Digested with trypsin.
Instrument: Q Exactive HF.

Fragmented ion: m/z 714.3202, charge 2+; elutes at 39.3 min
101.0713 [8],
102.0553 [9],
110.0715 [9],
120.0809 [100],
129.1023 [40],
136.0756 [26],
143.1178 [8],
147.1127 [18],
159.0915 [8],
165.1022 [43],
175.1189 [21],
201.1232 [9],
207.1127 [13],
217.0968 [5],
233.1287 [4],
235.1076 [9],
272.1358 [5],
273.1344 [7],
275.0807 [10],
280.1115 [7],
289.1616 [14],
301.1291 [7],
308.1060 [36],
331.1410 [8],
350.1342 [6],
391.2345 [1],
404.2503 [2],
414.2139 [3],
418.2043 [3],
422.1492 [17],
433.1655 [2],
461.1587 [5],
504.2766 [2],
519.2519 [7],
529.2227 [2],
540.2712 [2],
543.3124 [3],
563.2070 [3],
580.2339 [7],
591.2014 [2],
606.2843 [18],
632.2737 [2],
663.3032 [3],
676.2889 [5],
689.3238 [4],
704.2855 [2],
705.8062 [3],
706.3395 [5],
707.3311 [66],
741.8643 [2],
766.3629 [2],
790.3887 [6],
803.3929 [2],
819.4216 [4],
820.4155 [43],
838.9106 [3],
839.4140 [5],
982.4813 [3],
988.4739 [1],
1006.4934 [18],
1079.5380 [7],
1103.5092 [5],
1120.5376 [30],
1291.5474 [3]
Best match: FC[+57.0215]NWITSTENR
P(correct): 0.99
Calculated mass: 1426.6299 Da
Share of listed intensity explained: 62%
Cleavages seen: 9 of 10
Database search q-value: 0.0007
Precursor neutral mass: 1426.626 Da
Stretches of unproven order: F1-C2
Fragment matches: 102.06: immonium E, 120.08: immonium F, 159.09: immonium W, 175.12: y1, 272.14: y2-NH3, 273.13: int NW-CO, 275.08: int C[+57.0215]N, 280.11: a2, 289.16: y2, 301.13: int NW, 308.11: b2, 414.21: int NWI, 418.20: y3, 422.15: b3, 461.16: int C[+57.0215]NW, 519.25: y4, 591.20: b4-NH3, 606.28: y5, 632.27: y10-NH3^2, 689.32: y6-H2O, 704.29: b5-NH3, 705.81: precursor-NH3^2, 707.33: y6, 803.39: y7-NH3, 820.42: y7, 1006.49: y8, 1103.51: y9-NH3, 1120.54: y9